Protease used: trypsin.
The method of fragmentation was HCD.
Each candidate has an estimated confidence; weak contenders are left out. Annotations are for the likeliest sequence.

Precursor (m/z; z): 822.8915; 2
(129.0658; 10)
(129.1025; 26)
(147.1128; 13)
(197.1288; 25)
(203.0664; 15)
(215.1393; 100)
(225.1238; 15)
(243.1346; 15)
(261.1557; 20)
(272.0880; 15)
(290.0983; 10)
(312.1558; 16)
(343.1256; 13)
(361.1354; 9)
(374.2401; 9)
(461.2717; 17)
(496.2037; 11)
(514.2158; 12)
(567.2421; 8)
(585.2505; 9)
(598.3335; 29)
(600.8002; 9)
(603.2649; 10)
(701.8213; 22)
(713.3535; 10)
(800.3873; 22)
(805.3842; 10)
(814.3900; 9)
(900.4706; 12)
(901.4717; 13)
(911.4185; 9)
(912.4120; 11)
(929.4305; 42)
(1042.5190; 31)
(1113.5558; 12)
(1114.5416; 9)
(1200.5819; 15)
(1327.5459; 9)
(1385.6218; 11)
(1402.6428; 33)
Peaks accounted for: 147.11 [y1 +K], 261.16 [y2 +N], 374.24 [y3 +I], 461.27 [y4 +S], 598.33 [y5 +H], 713.35 [y6 +D], 800.39 [y7 +S], 929.43 [y8 +E], 1042.52 [y9 +L], 1113.56 [y10 +A], 1200.58 [y11 +S], 600.80 [y11(2+)], 1402.64 [y13 +SD], 701.82 [y13(2+)], 243.13 [b2 +EI], 603.26 [b6], 129.10 [y1-18], 911.42 [y8-18], 912.41 [y8-17], 1385.62 [y13-17], 225.12 [b2-18], 312.16 [b3-18], 514.22 [b5-18], 585.25 [b6-18], 215.14 [a2], 814.39 [parent-17(2+)], 203.07 [int(SD)], 272.09 [int(SDS-18)], 290.10 [int(SDS)], 361.14 [int(SDSA)]
Assignment: EISDSALESDHSINK
Probability correct: 0.99
Formula: C67H109N19O29; Theoretical neutral mass: 1643.7639 Da; Precursor mass error: +2.8 ppm; Intensity explained: 83%; Precursor neutral mass: 1643.768 Da